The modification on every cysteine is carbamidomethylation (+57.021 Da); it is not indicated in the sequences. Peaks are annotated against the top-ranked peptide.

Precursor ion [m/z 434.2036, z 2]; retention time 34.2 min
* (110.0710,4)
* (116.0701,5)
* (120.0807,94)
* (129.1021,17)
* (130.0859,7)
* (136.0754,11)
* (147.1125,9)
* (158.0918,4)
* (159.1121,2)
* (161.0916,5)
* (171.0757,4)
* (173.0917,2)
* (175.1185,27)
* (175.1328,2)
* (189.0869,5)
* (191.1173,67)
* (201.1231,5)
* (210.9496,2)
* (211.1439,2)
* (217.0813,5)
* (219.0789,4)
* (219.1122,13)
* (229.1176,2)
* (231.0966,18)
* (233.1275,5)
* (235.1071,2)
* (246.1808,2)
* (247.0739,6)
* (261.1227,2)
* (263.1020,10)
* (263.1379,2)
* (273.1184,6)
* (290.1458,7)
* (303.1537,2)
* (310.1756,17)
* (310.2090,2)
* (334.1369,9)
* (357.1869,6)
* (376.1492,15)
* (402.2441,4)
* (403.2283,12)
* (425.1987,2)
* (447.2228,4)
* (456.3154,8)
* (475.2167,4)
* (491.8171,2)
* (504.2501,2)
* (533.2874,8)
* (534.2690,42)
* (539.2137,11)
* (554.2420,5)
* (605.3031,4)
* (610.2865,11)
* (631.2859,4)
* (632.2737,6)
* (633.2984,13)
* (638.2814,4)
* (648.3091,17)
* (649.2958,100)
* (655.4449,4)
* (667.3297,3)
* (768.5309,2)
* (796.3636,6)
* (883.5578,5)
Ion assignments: Imm-F (120.0807), y1-NH3 (158.0918), y1 (175.1185), a2 (191.1173), int(IN(+0.98)-CO) (201.1231), int(DM-CO) (219.0789), b2 (219.1122), int(IN(+0.98)) (229.1176), int(FD-CO) (235.1071), int(DM) (247.0739), int(FD) (263.1020), y2-NH3 (273.1184), y2 (290.1458), b3 (334.1369), y3 (403.2283), p-H2O²⁺ (425.1987), y4 (534.2690), y5-H2O (631.2859), y5-NH3 (632.2737), y5 (649.2958), y6 (796.3636)
Putative IDs:
#1 AFDMIN(+0.98)R, probability 0.99
Modified residues: deamidation on N6 | Chemical formula: C37H58N10O12S | Error: -3.4 ppm | Share of listed intensity explained: 62% | Backbone bonds with an ion: 6 of 6 | Organism: Homo sapiens | Neutral mass: 866.393 Da

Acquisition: The sample was obtained from Homo sapiens. The enzyme used for digestion was trypsin. Fragment ions were generated by HCD.